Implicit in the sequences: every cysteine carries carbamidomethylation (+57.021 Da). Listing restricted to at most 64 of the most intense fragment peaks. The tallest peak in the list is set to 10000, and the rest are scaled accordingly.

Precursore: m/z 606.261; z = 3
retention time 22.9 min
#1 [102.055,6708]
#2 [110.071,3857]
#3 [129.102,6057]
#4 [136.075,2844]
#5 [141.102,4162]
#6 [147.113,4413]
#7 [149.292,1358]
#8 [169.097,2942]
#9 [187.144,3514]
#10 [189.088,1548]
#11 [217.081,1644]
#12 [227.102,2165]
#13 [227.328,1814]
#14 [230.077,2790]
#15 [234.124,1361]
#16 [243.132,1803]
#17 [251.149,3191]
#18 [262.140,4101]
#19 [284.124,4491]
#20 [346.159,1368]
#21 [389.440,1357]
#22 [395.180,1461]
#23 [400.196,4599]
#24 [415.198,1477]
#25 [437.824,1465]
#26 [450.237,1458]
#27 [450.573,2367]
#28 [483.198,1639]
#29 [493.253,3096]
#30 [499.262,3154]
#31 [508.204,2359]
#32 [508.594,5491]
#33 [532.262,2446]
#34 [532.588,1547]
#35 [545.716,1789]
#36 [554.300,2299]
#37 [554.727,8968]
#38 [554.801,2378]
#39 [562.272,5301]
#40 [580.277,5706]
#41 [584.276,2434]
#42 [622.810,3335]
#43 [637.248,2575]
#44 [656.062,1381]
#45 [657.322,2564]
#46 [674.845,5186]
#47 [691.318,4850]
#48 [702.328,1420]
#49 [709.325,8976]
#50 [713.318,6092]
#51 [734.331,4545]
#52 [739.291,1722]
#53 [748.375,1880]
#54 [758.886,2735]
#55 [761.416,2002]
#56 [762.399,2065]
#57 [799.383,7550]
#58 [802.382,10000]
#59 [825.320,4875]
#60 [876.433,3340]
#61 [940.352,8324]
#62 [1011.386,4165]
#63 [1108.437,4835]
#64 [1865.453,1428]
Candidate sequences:
- IHGANSEPADSTEMDDK [confident, 99%]
Monoisotopic mass: 1815.7581 Da
Explained intensity: 47%
Bond coverage: 12 of 16
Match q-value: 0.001
Organism: Homo sapiens
Assigned peaks:
102.055	immonium E
110.071	immonium H
129.102	y1-H2O
147.113	y1
189.088	y3++
251.149	b2
262.140	y2
284.124	internal-PAD
346.159	b7-H2O++
395.180	b8-NH3++
493.253	b5
508.204	y4
545.716	y10-H2O++
554.727	y10++
562.272	b6-H2O
580.277	b6
637.248	y5
691.318	b7-H2O
709.325	b7
825.320	y7
940.352	y8
1011.386	y9
1108.437	y10

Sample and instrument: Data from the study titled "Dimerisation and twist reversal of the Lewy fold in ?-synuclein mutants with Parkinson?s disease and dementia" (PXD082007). The sample material stems from Homo sapiens. Sample conditions: material: brain; extract: sarkosyl-insoluble fraction; method: label-free LC-MS/MS, Q Exactive Plus. The proteins had been digested by trypsin. Fragmentation = HCD.